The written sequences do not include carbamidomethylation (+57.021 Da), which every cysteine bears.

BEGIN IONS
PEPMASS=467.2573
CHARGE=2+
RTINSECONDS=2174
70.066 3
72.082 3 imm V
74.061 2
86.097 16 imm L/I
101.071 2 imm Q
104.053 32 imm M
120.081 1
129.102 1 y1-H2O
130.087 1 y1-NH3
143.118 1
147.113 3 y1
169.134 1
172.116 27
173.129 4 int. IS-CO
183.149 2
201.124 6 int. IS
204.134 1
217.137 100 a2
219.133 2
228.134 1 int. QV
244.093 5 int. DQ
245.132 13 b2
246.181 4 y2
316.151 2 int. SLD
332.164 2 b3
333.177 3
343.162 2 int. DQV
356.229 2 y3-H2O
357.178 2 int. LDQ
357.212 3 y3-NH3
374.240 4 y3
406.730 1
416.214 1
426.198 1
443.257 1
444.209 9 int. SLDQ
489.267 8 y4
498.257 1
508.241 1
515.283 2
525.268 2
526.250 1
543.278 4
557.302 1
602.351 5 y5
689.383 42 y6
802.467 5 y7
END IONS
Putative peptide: MISLDQVK (99%)
Intensity explained: 82%
Cleavages seen: 7 of 7
Organism: Synechocystis sp.
Order not shown by the fragments: none

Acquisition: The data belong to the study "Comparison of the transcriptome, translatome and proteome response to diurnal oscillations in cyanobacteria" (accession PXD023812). Species: Synechocystis sp. PCC 6803 substr. GT-I. The sample: strain: PCC 6803 substrain GT-I; material: cells; medium: BG-11; setting: turbidostat photobioreactor, artificial day-night light regime, 7% CO2. The enzyme used for digestion was trypsin. The instrument in this experiment was Q Exactive HF; ions were fragmented by HCD.